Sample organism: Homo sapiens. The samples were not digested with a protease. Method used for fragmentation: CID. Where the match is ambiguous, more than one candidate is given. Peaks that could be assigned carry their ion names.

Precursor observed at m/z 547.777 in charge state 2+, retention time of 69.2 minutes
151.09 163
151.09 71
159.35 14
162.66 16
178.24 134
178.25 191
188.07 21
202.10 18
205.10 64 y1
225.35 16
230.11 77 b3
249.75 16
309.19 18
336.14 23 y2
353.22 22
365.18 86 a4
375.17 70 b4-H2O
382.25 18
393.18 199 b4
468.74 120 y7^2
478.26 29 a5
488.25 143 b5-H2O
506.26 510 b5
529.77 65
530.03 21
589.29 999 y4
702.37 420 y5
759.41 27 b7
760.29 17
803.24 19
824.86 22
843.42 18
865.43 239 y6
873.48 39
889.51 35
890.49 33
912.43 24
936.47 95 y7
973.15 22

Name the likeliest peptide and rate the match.
SAAYLPRMW (secure)

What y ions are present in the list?
y1, y2, y4, y5, y6 and y7.

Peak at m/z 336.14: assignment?
m/z 336.14 is identified as y2, representing the last 2 residues (MW), charge 1+.

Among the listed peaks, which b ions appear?
b3, b4, b5 and b7.

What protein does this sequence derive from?
Protein mono-ADP-ribosyltransferase PARP4 (PARP4, Q9UKK3), residues 836 to 844.